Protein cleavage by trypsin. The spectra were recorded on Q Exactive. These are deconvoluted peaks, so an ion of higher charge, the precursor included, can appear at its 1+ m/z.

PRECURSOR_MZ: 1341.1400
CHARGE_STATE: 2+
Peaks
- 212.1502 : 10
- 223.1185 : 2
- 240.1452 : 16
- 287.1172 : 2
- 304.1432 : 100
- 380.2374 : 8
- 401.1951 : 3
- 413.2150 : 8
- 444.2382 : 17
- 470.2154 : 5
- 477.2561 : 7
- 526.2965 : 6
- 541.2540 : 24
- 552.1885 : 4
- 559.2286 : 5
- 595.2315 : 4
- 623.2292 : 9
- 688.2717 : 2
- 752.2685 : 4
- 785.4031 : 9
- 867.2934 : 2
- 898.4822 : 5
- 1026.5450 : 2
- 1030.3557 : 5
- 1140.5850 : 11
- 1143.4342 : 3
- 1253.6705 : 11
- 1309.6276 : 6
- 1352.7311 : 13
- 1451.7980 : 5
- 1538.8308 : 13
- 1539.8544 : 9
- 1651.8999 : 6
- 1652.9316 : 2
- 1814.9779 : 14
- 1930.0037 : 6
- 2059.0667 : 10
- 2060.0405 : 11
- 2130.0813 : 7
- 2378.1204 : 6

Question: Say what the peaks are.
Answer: {"b2-CH4SO": 240.1452, "b2-NH3": 287.1172, "b2": 304.1432, "b3": 401.1951, "y3": 413.2150, "y4": 526.2965, "b4": 552.1885, "b5-CH4SO": 559.2286, "a5": 595.2315, "b5": 623.2292, "b6-CH4SO": 688.2717, "b6": 752.2685, "b7": 867.2934, "y7": 898.4822, "y8": 1026.5450, "b8": 1030.3557, "y9": 1140.5850, "b9": 1143.4342, "y10": 1253.6705, "y11": 1352.7311, "y12": 1451.7980, "y13": 1538.8308, "y14": 1651.8999, "y15": 1814.9779, "y16": 1930.0037, "y18": 2130.0813, "y20": 2378.1204}

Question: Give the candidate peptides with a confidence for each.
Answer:
- RM(ox)PC(triox)AEDYLSVVLNQLC(cam)VLHEK, 90%

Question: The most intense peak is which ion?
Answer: The annotation at m/z 304.1432 is b2, which stands for the first 2 residues (RM), charge 1+.

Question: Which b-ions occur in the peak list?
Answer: b2, b3, b4, b5, b6, b7, b8 and b9.